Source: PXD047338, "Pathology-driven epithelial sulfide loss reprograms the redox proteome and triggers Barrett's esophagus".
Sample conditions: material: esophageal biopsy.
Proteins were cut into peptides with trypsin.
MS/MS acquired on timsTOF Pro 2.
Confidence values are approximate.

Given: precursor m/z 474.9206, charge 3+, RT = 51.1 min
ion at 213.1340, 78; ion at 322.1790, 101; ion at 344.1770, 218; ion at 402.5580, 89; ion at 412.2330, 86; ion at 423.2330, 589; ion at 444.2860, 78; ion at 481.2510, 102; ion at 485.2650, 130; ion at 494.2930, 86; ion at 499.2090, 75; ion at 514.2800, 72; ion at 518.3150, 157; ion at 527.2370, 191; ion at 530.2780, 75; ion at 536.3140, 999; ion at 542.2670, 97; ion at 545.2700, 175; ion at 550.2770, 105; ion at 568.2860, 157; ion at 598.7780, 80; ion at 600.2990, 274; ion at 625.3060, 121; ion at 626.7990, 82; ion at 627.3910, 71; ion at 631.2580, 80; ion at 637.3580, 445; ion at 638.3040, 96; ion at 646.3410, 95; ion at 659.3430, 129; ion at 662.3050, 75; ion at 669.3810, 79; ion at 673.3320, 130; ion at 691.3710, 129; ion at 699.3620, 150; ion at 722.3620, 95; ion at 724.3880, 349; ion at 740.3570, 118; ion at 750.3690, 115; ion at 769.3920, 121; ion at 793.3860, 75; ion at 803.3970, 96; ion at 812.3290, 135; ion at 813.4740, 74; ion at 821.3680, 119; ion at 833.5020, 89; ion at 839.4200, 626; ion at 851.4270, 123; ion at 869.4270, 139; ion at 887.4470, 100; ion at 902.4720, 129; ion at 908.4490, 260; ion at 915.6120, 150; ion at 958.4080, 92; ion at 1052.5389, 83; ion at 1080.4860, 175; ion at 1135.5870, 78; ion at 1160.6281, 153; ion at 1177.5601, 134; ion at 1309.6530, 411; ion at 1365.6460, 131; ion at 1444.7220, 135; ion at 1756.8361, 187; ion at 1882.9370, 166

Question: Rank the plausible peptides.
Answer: IKNEVDSTLTFR
Reliability: secure

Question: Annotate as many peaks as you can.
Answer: y2 at 322.1790 | y3 at 423.2330 | b4 at 485.2650 | y4-H2O at 518.3150 | y4 at 536.3140 | y5 at 637.3580 | y11-H2O 2+ at 646.3410 | b6 at 699.3620 | y6 at 724.3880 | y7 at 839.4200 | b8-H2O at 869.4270 | b8 at 887.4470 | y11 at 1309.6530

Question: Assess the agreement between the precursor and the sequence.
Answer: Since the calculated m/z is 474.9244, the error works out to -8.1 ppm.

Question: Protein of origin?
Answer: Succinate dehydrogenase [ubiquinone] iron-sulfur subunit, mitochondrial (SDHB, P21912), residues 79 to 90.

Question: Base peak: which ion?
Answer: The m/z 536.3140 peak is y4, meaning the last 4 residues (LTFR), charge 1+.